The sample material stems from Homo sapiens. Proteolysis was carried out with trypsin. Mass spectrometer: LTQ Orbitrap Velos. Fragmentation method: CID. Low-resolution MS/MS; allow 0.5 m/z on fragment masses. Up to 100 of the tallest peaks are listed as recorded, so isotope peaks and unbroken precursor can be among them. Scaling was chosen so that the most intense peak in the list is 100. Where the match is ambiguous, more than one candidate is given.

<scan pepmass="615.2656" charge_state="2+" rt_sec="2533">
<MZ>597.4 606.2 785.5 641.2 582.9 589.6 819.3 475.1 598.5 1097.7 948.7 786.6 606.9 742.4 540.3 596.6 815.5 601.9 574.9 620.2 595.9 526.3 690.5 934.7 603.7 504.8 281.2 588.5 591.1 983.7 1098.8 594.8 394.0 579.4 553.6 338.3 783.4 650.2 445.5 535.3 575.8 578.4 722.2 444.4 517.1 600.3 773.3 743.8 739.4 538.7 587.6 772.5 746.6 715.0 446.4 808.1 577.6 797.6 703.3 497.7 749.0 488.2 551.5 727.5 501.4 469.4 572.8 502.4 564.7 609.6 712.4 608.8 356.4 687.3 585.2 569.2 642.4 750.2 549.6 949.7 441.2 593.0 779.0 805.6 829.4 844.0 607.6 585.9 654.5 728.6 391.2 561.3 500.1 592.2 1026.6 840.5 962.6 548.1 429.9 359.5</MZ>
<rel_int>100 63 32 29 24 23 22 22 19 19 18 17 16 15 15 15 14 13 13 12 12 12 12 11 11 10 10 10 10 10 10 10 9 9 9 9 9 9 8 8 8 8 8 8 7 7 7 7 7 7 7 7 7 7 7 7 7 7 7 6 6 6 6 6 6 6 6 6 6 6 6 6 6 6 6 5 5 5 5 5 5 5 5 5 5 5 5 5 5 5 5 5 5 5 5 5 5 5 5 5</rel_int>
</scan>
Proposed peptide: VFPGSTTEDYN (0.99)
Mods: none; Formula: C54H76N12O21; Monoisotopic mass: 1228.5248 Da; Precursor mass error: -6.6 ppm; Share of listed intensity explained: 20%; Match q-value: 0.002; Protein: Transcription intermediary factor 1-beta (TRIM28, Q13263); Organism: Homo sapiens; Cleavage: one end was not made by the enzyme
Assigned peaks:
y4	540.3
b6	589.6
parent-H2O(2+)	606.2
y5	641.2
b7	690.5
y6	742.4
y7	829.4
b9	934.7
y9	983.7
b10	1097.7
b10 M+1	1098.8